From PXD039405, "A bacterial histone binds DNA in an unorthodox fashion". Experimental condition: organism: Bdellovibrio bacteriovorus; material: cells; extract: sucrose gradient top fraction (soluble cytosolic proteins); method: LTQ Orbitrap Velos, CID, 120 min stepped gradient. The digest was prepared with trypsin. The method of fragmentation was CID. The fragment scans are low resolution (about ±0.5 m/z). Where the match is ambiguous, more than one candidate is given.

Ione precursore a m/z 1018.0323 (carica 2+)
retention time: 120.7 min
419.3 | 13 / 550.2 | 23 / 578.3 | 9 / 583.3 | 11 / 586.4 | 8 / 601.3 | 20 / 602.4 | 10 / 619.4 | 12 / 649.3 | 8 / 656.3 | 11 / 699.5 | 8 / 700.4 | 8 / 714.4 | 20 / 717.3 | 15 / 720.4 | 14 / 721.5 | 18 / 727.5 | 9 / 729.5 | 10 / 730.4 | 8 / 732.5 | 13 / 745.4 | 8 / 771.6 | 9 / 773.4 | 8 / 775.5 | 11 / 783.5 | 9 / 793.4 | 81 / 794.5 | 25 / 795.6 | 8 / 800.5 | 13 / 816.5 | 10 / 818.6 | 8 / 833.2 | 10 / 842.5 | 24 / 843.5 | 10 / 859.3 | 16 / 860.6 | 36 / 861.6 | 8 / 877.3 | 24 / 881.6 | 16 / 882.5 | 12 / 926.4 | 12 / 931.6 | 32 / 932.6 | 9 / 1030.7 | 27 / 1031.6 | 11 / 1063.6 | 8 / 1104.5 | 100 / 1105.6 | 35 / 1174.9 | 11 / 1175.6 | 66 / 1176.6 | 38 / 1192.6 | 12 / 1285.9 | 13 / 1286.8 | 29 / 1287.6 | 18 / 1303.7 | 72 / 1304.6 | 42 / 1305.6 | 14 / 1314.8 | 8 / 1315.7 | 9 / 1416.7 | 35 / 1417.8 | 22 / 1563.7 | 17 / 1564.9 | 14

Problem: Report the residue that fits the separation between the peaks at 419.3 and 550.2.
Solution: That is a gap of 130.9, so it matches methionine (M) (residue mass 131.0).

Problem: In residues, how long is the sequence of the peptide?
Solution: Length: 20 residues.

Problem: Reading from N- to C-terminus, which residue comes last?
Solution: Lysine (K).

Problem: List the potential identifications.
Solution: LTSGLFIQAVPDGSVMSANK
Confidence in the match: 99%

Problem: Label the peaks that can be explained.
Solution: 419.3 = y4+ | 550.2 = y5+ | 649.3 = y6+ | 793.4 = y8+ | 1104.5 = y11+ | 1175.6 = y12+ | 1303.7 = y13+ | 1416.7 = y14+ | 1563.7 = y15+ | 619.4 = b6+ | 732.5 = b7+ | 860.6 = b8+ | 931.6 = b9+ | 1030.7 = b10+ | 775.5 = y8-H2O+ | 773.4 = y15-H2O++ | 601.3 = b6-H2O+ | 714.4 = b7-H2O+ | 842.5 = b8-H2O+ | 602.4 = b6-H2O+ 13C | 794.5 = y8+ 13C | 861.6 = b8+ 13C | 932.6 = b9+ 13C | 1031.6 = b10+ 13C | 1105.6 = y11+ 13C | 1176.6 = y12+ 13C | 1304.6 = y13+ 13C | 1417.8 = y14+ 13C

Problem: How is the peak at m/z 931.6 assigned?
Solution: The signal at m/z 931.6 is annotated b9+: the first 9 residues (LTSGLFIQA), charge 1+.

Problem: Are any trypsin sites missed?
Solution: Count: 0.